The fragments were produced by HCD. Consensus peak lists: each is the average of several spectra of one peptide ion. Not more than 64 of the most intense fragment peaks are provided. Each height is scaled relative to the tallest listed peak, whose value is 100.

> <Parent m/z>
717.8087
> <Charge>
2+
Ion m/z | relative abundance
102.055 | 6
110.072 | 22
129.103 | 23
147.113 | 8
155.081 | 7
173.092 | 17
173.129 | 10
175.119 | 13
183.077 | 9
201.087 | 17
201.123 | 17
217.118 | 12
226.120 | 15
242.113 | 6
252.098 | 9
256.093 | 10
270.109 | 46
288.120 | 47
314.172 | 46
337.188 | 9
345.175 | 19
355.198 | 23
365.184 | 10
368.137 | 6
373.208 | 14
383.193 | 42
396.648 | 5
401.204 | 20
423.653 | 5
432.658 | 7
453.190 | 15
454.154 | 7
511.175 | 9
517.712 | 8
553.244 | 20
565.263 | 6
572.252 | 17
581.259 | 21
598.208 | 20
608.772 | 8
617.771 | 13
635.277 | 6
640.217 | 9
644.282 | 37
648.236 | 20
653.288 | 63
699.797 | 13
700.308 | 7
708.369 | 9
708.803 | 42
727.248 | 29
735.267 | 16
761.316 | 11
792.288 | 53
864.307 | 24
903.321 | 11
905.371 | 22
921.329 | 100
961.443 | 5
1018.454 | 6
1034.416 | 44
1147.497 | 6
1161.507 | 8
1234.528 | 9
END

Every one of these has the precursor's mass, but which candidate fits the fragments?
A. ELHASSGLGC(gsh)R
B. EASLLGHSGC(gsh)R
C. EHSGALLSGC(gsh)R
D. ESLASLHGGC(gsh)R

It's B: EASLLGHSGC(gsh)R.

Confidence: near certain, 99%
Ion assignments: 102.055 a1; 110.072 immonium H; 173.092 a2; 173.129 internal-SL-CO; 175.119 y1; 183.077 b2-H2O; 201.087 b2; 201.123 internal-SL; 270.109 b3-H2O; 288.120 b3; 373.208 a4; 383.193 b4-H2O; 401.204 b4; 423.653 y5-H2O^2; 432.658 y5^2; 517.712 y7^2; 617.771 y9^2; 640.217 y3; 644.282 y10-H2O^2; 653.288 y10^2; 708.369 b7; 708.803 precursor-H2O^2; 727.248 y4; 864.307 y5; 903.321 y6-H2O; 921.329 y6; 1034.416 y7; 1147.497 y8; 1234.528 y9